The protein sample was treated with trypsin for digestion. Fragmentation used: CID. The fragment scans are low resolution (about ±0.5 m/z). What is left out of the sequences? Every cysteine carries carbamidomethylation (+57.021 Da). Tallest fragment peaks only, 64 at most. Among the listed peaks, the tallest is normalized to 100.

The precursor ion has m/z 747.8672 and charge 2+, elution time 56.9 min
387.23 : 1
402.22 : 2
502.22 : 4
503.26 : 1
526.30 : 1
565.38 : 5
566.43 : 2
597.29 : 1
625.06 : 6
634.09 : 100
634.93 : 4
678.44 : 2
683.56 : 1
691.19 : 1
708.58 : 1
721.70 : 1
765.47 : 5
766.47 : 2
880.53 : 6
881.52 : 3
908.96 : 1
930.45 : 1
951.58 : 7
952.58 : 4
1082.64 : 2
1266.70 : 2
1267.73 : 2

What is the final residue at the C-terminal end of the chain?
R (arginine).

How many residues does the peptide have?
13 residues.

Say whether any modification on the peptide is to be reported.
Nope.

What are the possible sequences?
EVPSMADSLYNIR (prob. 99%)

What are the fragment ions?
634.09 is y(11) 2+ | 951.58 is y(8) | 880.53 is y(7) | 625.06 is y(11)-H2O 2+ | 565.38 is y(4) | 765.47 is y(6) | 952.58 is y(8) isotope | 881.52 is y(7) isotope | 678.44 is y(5) | 402.22 is y(3) | 766.47 is y(6) isotope | 566.43 is y(4) isotope | 526.30 is b(5)-H2O | 597.29 is b(6)-H2O | 930.45 is b(9)

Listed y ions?
y3, y4, y5, y6, y7, y8 and y11.